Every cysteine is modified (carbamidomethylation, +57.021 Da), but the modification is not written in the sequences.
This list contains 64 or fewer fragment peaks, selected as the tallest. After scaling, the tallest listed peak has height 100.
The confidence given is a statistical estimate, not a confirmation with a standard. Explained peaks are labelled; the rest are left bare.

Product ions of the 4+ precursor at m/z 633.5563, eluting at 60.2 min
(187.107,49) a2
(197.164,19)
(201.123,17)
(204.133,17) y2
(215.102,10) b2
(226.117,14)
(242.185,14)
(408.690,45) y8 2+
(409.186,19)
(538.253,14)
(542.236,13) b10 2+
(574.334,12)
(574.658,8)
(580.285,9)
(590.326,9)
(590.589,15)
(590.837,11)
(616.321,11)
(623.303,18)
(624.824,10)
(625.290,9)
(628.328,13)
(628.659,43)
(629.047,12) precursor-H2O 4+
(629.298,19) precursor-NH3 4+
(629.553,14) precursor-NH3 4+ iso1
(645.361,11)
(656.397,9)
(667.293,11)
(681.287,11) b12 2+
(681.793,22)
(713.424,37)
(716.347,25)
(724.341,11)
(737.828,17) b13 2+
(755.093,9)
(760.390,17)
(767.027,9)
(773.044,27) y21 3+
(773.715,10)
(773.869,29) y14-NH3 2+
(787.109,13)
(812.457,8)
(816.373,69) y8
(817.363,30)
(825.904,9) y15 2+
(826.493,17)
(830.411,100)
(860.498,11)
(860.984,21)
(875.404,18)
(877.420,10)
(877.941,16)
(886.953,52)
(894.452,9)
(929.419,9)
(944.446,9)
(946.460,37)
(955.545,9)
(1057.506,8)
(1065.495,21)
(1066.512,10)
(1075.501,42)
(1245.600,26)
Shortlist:
1. DVDKGTQHSDMFLLKPEEAGEGK (0.90)
Modified residues: none; Error: -1.9 ppm; Bond coverage: 7 of 22; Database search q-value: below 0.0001; Source protein: Kelch domain containing 4 (Klhdc4, G3GRV0); Observed mass: 2530.196 Da
Likely co-fragmented peptide: KILDSVGIEADDDRLNK (3+), giving 242.19 is b2; 656.40 is b6; 760.39 is y6; 946.46 is y8; 955.55 is b9; 1075.50 is y9; 1245.60 is y11

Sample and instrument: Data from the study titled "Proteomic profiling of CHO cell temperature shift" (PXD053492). Sample origin: Cricetulus griseus. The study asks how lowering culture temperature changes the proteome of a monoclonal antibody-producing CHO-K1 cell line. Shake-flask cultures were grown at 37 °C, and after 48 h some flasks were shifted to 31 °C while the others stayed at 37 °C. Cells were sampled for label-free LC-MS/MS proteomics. The peptides come from proteins digested with trypsin. Which instrument and fragmentation? Orbitrap Eclipse and HCD.